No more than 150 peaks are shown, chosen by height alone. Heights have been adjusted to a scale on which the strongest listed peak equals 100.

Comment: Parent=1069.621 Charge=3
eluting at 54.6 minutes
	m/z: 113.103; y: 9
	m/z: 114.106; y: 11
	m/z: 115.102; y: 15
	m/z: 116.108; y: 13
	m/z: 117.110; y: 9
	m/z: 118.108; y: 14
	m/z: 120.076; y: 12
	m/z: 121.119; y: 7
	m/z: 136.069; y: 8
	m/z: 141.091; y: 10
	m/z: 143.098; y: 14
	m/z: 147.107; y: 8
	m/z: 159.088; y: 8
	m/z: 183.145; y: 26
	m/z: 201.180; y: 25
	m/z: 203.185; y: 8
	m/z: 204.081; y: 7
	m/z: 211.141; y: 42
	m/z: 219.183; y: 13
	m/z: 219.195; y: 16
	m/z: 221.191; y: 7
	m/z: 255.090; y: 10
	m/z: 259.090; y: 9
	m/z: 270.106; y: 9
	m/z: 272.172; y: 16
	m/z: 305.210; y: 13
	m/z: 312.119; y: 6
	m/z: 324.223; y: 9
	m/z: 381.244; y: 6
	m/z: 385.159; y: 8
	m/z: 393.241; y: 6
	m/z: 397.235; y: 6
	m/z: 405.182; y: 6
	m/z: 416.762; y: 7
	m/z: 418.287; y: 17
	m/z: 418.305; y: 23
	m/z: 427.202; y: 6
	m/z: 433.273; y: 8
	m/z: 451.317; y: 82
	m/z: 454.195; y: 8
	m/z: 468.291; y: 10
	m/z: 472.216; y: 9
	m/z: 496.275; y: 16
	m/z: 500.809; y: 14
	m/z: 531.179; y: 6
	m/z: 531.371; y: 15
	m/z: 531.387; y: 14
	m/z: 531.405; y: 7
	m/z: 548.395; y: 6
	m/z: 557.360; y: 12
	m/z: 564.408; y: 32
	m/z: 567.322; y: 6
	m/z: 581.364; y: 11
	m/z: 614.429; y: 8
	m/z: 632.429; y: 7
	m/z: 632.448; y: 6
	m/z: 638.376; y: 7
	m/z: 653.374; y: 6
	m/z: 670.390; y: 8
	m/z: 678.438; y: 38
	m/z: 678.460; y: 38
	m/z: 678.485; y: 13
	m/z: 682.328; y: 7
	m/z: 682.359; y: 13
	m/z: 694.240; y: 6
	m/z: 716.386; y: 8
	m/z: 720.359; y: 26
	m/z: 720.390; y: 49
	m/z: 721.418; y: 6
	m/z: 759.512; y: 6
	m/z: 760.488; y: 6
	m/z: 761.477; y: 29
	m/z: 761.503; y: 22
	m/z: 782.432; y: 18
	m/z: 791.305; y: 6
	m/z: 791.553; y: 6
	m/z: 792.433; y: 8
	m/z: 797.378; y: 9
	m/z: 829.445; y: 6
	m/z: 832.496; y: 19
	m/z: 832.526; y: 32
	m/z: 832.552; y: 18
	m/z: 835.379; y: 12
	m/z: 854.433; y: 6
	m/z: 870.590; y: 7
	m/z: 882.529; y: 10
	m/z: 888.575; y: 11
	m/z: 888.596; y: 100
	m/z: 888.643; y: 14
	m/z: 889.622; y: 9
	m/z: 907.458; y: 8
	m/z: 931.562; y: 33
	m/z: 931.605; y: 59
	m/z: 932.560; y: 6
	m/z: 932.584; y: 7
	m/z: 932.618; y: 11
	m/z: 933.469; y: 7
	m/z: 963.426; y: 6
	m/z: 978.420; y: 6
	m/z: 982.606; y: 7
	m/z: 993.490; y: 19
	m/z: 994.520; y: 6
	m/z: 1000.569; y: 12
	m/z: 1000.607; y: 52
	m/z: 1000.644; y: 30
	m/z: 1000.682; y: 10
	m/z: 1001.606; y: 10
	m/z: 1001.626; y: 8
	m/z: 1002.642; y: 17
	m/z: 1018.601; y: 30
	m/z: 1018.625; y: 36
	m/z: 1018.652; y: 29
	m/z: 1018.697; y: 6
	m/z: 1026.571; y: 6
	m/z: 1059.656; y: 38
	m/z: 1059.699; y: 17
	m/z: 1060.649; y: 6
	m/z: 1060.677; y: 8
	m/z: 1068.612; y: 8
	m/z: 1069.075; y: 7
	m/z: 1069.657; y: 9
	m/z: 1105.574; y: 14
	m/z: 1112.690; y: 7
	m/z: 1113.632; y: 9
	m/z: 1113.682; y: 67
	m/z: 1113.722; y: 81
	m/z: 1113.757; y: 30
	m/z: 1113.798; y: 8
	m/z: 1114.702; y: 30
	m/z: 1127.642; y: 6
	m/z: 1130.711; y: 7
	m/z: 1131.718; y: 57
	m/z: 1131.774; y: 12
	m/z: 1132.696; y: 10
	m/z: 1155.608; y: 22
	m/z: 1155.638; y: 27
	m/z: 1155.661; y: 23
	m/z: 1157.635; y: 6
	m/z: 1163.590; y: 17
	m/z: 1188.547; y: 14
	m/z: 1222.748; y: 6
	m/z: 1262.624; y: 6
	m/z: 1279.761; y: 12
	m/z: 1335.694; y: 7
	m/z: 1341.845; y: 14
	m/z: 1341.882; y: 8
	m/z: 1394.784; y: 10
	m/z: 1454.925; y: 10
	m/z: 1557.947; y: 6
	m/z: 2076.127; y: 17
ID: [+304.2054]-LLTEAVSIPIIGDADN[+0.9840]GYGNPINLK[+304.2054], 80%; alternatively [+304.2054]-LLTEAVSIPIIGDADNGYGNPINLK[+304.2054] selected as M+1, 15%
Either deamidation, or the instrument picked a heavier isotope.
Assignments, taking the likeliest candidate: 113.103 -> tag reporter; 114.106 -> tag reporter; 115.102 -> tag reporter; 116.108 -> tag reporter; 117.110 -> tag reporter; 118.108 -> tag reporter; 121.119 -> tag reporter; 418.305 -> b1; 451.317 -> y1; 531.387 -> b2; 564.408 -> y2; 567.322 -> PIIGDA internal; 614.429 -> b3-H2O; 632.429 -> b3; 678.438 -> y3; 761.477 -> b4; 832.496 -> b5; 888.575 -> y5; 931.562 -> b6; 932.560 -> b6+i; 1000.607 -> b7-H2O; 1001.606 -> b7-H2O+i; 1002.642 -> y6; 1018.601 -> b7; 1059.656 -> y7; 1113.682 -> b8-H2O; 1131.718 -> b8; 1279.761 -> y9; 1341.845 -> b10; 1394.784 -> y10; 1454.925 -> b11; 2076.127 -> y17

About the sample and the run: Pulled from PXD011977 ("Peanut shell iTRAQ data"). The material is from Arachis hypogaea. The sample: run type: fraction series; material: shell; extract: high-pH reversed-phase peptide fraction; itraq channels: mixed treatment conditions. Digestion: trypsin. Instrument used: TripleTOF 5600.